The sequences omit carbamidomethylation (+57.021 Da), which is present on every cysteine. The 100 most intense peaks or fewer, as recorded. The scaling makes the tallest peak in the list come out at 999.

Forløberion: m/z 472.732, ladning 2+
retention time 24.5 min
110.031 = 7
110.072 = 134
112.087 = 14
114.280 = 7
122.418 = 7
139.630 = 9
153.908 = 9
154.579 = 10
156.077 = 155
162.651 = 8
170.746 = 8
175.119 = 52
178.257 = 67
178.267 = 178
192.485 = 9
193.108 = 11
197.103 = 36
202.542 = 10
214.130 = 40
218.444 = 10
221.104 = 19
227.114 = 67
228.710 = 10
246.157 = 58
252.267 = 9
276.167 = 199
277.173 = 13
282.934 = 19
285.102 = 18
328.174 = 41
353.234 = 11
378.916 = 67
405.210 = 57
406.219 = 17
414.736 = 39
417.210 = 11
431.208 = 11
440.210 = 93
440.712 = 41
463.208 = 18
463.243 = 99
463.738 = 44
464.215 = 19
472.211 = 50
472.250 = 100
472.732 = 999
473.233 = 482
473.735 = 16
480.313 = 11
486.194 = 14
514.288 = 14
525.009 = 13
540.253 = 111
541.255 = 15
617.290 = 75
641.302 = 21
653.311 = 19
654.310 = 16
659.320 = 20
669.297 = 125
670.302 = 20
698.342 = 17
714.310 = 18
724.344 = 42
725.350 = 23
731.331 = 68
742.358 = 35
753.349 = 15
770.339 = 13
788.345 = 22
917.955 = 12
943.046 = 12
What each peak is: 175.12 (y1); 276.17 (y2); 405.21 (y3); 617.29 (y5); 731.33 (y6); 214.13 (b2); 328.17 (b3); 540.25 (b5); 669.30 (b6); 770.34 (b7); 714.31 (y6-NH3); 197.10 (b2-NH3); 641.30 (a6); 464.22 (parent-NH3 2+); 472.73 (parent 2+); 112.09 (Imm-R-NH3); 277.17 (y2 isotope); 473.23 (parent 2+ isotope); 473.74 (parent 2+ 2nd isotope); 541.26 (b5 isotope); 670.30 (b6 isotope)
Candidates:
* GRNPDETR (99%)
Mods: none; Calculated mass: 943.4472 Da; Share of listed intensity explained: 58%; Bonds covered: 5 of 7; Protein: C-terminal processing peptidase protein (ctpA, Q2K2W5)

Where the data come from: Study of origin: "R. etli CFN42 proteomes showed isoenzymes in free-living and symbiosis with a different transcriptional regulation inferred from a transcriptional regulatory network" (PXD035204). The sample was prepared from Rhizobium etli CFN 42. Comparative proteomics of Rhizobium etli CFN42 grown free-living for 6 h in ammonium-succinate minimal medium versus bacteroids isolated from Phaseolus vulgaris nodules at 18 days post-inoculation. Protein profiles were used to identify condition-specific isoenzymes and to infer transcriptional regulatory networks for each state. Sample details: strain: CFN42; material: free-living cells; setting: free-living culture; time: 6 h growth; medium: minimal medium with ammonium chloride and succinate. The proteins had been digested by trypsin. Instrument: LTQ, HCD.